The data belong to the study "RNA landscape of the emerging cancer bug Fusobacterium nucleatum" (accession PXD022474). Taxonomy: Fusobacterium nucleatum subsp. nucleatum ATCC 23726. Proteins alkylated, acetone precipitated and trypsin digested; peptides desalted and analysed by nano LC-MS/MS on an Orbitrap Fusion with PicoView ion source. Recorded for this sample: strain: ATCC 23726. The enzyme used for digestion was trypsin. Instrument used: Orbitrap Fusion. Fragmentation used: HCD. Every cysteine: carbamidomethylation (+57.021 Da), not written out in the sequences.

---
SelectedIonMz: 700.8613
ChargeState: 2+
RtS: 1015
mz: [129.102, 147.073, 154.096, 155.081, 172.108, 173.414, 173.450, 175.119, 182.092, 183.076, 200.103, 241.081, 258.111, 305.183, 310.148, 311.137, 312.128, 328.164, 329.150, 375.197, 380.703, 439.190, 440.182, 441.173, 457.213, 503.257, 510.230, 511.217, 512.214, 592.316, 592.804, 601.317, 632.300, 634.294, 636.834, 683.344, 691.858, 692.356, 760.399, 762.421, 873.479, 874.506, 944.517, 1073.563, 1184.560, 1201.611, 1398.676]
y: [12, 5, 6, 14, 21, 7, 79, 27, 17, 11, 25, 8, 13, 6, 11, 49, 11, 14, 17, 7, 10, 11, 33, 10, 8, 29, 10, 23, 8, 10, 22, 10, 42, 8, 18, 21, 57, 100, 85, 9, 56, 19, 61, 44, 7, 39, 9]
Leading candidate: QAQEAIKEQAER
P(correct): 0.99
Other contenders: n/a
Modifications: none
Error: +1.8 ppm
Bonds covered: 10 of 11
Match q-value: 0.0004
Taxon: Fusobacterium nucleatum
Neutral mass: 1399.708 Da
Assigned peaks: a2 (172.108), y1 (175.119), b2-H2O (182.092), b2-NH3 (183.076), b2 (200.103), int(QE) (258.111), b3-H2O (310.148), b3-NH3 (311.137), b3 (328.164), y3 (375.197), y6++ (380.703), b4-H2O (439.190), b4-NH3 (440.182), b4 (457.213), y4 (503.257), b5-H2O (510.230), b5-NH3 (511.217), y10-H2O++ (592.316), y10-NH3++ (592.804), y10++ (601.317), y5 (632.300), y11++ (636.834), prec-H2O++ (691.858), prec-NH3++ (692.356), y6 (760.399), y7 (873.479), y8 (944.517), y9 (1073.563), y10 (1201.611)